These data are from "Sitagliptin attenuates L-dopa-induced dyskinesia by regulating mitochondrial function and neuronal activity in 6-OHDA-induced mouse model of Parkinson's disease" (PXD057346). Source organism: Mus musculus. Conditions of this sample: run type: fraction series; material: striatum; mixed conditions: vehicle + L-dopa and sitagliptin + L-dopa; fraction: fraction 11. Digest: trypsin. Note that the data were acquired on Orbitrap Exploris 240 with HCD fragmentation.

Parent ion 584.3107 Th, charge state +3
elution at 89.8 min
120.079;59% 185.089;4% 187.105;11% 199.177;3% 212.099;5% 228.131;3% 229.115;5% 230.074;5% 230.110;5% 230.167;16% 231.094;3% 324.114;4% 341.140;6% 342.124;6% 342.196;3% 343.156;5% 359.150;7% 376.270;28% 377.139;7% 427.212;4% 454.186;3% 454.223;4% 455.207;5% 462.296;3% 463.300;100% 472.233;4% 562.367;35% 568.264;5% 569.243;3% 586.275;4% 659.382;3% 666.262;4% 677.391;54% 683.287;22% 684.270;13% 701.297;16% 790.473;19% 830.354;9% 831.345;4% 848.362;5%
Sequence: QTELNDFLLDVSK[TMT6plex] - almost certain
Modifications: a TMT 6/10/11-plex tag on K13
Monoisotopic mass: 1749.9352 Da
Explained intensity: 95%
Bonds covered: 11 of 12
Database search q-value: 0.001
Neutral mass: 1749.910 Da
Ions assigned: 376.270 y1; 463.300 y2; 562.367 y3; 677.391 y4; 790.473 y5; 230.110 b2; 359.150 b3; 472.233 b4; 586.275 b5; 701.297 b6; 848.362 b7; 659.382 y4-18; 212.099 b2-18; 341.140 b3-18; 342.124 b3-17; 454.223 b4-18; 455.207 b4-17; 568.264 b5-18; 569.243 b5-17; 683.287 b6-18; 684.270 b6-17; 830.354 b7-18; 831.345 b7-17; 187.105 int VS; 228.131 int LN; 229.115 int LD; 230.074 int ND; 231.094 int TE; 342.196 int LLD; 343.156 int LND; 377.139 int NDF; 120.079 imm. F; 230.167 tag ion